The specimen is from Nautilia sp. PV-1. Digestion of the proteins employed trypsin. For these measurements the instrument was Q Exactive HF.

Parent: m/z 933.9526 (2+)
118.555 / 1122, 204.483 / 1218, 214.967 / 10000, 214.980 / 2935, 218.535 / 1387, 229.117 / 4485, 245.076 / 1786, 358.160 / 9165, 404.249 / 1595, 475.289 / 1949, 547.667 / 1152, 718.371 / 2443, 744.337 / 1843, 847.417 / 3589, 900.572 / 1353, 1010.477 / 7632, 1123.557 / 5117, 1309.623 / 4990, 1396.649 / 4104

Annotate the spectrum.
404.249 (y4), 475.289 (y5 +A), 718.371 (y8 +GAD), 847.417 (y9 +E), 1010.477 (y10 +Y), 1123.557 (y11 +I), 1309.623 (y13 +GE), 1396.649 (y14 +S), 229.117 (b2 +ID), 358.160 (b3 +E), 744.337 (b7), 245.076 (internal-DE)

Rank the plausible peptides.
IDELSGEIYEGADASAVK [secure, 99%]

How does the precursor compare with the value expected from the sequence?
Calculation gives m/z 933.9520, hence an error of +0.6 ppm.